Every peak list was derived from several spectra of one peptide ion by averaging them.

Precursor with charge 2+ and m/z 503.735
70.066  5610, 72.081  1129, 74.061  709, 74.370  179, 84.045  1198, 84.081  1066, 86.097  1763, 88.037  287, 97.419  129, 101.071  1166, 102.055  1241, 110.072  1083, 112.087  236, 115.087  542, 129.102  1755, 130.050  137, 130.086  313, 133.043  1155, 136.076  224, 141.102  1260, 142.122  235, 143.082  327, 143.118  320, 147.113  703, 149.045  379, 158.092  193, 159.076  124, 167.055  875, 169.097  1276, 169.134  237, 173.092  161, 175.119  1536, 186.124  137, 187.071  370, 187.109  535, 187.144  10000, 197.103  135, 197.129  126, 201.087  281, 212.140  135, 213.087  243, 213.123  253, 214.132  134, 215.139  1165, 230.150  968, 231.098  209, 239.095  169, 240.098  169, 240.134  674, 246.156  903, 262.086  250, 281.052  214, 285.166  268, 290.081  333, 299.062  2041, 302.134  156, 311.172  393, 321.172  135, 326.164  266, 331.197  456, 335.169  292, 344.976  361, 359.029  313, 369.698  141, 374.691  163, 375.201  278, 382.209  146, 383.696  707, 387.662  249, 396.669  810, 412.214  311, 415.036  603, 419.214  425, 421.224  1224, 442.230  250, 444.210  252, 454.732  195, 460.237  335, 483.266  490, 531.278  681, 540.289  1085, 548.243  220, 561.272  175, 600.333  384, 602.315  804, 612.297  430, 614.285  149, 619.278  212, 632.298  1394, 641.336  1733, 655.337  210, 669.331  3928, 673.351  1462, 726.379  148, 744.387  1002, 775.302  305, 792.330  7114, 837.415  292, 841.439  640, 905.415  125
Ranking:
1) TIC[+57.0215]EQEAR [0.99]
Chemical formula: C39H67N13O16S; Calculated monoisotopic mass: 1005.4549 Da; Intensity explained: 41%; Bonds covered: 6 of 7; Order not fixed by the main ion series: E4-Q5
Explained peaks: 74.061 is a1; 84.045 is immonium E-H2O; 86.097 is immonium L/I; 101.071 is immonium Q; 102.055 is immonium E; 112.087 is immonium R-NH3; 133.043 is immonium C(cam); 158.092 is y1-NH3; 175.119 is y1; 187.144 is a2; 197.129 is b2-H2O; 215.139 is b2; 246.156 is y2; 375.201 is y3; 387.662 is y6-H2O++; 396.669 is y6++; 444.210 is y7-H2O++; 614.285 is y5-H2O; 632.298 is y5; 775.302 is y6-NH3; 792.330 is y6; 905.415 is y7

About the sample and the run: The sample analysed here came from Escherichia coli. Tandem mass spectra were obtained by HCD.